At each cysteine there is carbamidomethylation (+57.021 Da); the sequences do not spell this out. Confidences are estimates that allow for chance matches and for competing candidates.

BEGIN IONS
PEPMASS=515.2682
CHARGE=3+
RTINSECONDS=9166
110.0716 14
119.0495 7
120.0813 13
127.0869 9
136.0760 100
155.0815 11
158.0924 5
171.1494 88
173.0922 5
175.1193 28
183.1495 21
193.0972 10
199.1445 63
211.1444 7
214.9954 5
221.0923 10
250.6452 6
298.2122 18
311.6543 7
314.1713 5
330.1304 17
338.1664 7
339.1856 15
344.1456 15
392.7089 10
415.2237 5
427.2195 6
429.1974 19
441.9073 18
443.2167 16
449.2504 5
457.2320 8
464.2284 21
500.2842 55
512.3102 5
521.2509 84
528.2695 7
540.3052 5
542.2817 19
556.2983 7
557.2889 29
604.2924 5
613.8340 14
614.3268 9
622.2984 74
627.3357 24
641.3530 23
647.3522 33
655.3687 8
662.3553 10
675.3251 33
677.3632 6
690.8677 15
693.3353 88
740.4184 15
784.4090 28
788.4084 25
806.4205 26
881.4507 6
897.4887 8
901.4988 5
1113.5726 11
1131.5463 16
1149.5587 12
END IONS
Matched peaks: immonium H (110.0716) | immonium F (120.0813) | immonium Y (136.0760) | y1-NH3+ (158.0924) | y1+ (175.1193) | a2+ (193.0972) | b2+ (221.0923) | y4++ (250.6452) | y6++ (392.7089) | internal-PLSE (427.2195) | y11+++ (441.9073) | y7++ (449.2504) | y4+ (500.2842) | internal-PLSEI (540.3052) | y9++ (557.2889) | y10++ (613.8340) | y5+ (647.3522) | y11++ (662.3553) | internal-PLSEIH (677.3632) | y12++ (690.8677) | y6+ (784.4090) | y7+ (897.4887) | y9+ (1113.5726)
Suggested sequence: YGPLSEIHFPIDR, 99%
Elemental formula: C72H106N18O20
Error: -0.2 ppm
Share of listed intensity explained: 34%
Cleavages seen: 9 of 12
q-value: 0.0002
Observed mass: 1542.783 Da

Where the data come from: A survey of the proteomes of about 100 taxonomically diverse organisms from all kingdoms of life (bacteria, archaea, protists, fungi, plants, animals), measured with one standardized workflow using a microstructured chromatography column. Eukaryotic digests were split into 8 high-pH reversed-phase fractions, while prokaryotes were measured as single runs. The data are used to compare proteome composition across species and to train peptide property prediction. The sample: organism: Gallus gallus; fraction: high-pH fraction 7. Digestion was done with trypsin. Spectra were recorded on Q Exactive using HCD fragmentation.